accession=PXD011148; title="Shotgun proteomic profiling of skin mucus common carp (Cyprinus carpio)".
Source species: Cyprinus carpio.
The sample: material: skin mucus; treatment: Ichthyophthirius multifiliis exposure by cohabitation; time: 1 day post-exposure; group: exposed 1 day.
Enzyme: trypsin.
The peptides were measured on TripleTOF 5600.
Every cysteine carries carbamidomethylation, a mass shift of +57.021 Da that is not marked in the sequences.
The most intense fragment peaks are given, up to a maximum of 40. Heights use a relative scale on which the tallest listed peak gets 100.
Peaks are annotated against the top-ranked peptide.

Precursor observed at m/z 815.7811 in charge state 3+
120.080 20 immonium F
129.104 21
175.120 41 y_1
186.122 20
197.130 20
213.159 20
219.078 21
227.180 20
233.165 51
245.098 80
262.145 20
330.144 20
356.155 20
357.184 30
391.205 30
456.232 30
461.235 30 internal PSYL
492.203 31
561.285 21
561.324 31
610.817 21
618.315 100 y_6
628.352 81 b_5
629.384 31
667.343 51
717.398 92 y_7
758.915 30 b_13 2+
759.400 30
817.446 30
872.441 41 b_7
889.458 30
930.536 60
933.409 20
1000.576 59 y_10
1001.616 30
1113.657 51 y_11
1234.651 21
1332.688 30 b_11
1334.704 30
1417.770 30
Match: FRQPVPM(+15.99)PSYLIAIVVGAVESR
Estimated confidence: very likely
Modified residues: oxidation on M7
Molecular formula: C112H181N29O30S
Explained intensity: 40%
Backbone bonds with an ion: 8 of 21
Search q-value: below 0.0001
Observed mass: 2444.321 Da
Stretches of unproven order: F1-V5, P6-M7, P8-L11, I14-V15, G17-S21